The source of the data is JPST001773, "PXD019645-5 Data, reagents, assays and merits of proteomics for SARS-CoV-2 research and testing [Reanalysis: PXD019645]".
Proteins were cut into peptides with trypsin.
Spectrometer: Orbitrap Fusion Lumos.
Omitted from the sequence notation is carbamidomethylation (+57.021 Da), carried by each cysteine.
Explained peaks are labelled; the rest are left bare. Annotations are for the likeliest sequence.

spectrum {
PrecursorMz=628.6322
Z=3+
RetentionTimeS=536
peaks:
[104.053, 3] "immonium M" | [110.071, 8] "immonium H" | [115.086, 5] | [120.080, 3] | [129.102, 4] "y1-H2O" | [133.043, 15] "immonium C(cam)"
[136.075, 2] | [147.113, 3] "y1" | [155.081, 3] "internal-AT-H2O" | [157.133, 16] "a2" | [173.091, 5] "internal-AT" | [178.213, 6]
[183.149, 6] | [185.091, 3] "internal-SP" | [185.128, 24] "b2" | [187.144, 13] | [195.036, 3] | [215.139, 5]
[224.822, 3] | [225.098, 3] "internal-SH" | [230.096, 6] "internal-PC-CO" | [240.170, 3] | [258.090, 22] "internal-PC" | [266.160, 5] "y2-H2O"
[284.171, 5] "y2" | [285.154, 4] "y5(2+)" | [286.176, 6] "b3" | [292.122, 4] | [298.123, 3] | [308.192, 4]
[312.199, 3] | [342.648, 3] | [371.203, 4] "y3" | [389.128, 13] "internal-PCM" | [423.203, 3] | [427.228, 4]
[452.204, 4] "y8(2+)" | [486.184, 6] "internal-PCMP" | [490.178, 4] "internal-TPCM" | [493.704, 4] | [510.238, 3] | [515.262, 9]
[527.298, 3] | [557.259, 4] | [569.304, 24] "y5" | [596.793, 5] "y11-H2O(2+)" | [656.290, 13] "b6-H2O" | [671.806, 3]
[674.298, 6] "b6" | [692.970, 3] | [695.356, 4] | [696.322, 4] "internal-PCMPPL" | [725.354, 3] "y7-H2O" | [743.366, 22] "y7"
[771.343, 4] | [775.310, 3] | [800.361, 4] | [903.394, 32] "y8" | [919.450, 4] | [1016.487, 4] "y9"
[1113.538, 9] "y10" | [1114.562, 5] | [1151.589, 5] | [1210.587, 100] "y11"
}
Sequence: LATPCMPPLCSSPTSHK
Assignment confidence: secure
Elemental formula: C79H130N22O25S3; Error: +0.4 ppm; Matched intensity: 75%; Backbone bonds with an ion: 11 of 16; Neutral mass: 1882.875 Da